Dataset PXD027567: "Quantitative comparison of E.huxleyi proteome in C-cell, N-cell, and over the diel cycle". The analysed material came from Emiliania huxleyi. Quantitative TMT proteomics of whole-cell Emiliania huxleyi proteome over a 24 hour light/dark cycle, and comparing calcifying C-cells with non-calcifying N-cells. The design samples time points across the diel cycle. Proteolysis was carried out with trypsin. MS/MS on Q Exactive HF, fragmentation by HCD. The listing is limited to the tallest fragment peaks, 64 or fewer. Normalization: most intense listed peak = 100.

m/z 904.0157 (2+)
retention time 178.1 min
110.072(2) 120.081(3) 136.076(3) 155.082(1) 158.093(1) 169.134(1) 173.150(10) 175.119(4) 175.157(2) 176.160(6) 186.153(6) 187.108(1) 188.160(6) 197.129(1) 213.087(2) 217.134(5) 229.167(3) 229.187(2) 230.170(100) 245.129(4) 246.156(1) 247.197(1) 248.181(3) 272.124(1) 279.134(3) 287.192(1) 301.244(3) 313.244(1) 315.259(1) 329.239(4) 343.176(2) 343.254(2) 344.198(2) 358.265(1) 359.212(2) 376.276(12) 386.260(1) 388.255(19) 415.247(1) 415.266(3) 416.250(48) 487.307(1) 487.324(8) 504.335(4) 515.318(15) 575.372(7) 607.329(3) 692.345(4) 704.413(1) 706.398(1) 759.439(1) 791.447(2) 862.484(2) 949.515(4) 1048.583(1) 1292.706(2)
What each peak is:
376.276,y1 +K(tmt)
504.335,y2 +Q
575.372,y3 +A
704.413,y4 +E
791.447,y5 +S
862.484,y6 +A
949.515,y7 +S
1048.583,y8 +V
1292.706,y10 +PF
416.250,b1 +(tmt)-W
515.318,b2 +V
759.439,b4 +PF
358.265,y1-H2O
487.307,y2-NH3
388.255,a1
487.324,a2
344.198,VPF internal
120.081,imm F
230.170,intact tag
Best match: (tmt)-WVPFVSASEAQK(tmt) (confident, 99%)
Chemical formula: C79[13C]8H133N17[15N]2O22
Explained intensity: 70%
Cleavages seen: 10 of 11
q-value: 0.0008
Precursor neutral mass: 1806.017 Da
Order taken from the database: P3-F4